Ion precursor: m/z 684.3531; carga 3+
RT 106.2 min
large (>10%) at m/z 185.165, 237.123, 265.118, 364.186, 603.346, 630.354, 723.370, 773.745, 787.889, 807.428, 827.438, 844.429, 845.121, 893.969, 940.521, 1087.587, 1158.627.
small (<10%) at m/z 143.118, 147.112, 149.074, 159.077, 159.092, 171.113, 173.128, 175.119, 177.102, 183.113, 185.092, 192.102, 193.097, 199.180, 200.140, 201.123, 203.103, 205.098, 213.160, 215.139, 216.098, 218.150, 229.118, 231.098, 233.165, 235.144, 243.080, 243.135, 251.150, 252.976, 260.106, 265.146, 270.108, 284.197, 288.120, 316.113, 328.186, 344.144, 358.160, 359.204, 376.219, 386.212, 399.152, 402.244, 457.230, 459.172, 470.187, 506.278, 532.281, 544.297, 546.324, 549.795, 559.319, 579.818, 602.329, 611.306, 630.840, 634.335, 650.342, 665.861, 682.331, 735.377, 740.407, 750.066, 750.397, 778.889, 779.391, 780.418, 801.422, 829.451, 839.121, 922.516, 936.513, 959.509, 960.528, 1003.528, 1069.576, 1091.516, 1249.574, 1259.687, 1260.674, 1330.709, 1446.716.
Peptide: TYVIEDATAFISHGGLGTAK (confidence 0.99)
Elemental formula: C92H143N23O30; Monoisotopic mass: 2050.0371 Da; Bond coverage: 16 of 19; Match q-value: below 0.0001; From protein: nicotinamidase (NEMVEDRAFT_v1g94959, A7RVL0); Location: 188-207; Order not fixed by the main ion series: T1-Y2, G15-L16, G17-T18
Labelled peaks: int GL-CO (143.118) | y1 (147.112) | int GT (159.077) | int GL (171.113) | int VI-CO (185.165) | y2-H2O (200.140) | y2-NH3 (201.123) | int VI (213.160) | int IE-CO (215.139) | y2 (218.150) | a2 (237.123) | int IE (243.135) | b2 (265.118) | int DAT-H2O (270.108) | int DAT (288.120) | int EDA (316.113) | int IED (358.160) | b3 (364.186) | y4 (376.219) | int VIED (457.230) | y11²⁺ (544.297) | y6 (546.324) | y12²⁺ (579.818) | y7 (603.346) | y14²⁺ (665.861) | y15²⁺ (723.370) | y8 (740.407) | y16-H2O²⁺ (778.889) | y16-H2O²⁺ M+1 (779.391) | y16²⁺ (787.889) | y9 (827.438) | y17²⁺ (844.429) | y18²⁺ (893.969) | y10-H2O (922.516) | y10 (940.521) | y11-H2O (1069.576) | y11 (1087.587) | y12 (1158.627) | y13 (1259.687) | y14 (1330.709)

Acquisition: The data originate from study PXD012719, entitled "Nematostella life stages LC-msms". The biological material was derived from Nematostella vectensis. The enzyme used for digestion was trypsin. The peptide ions were fragmented by HCD; the mass spectrometer was Q Exactive.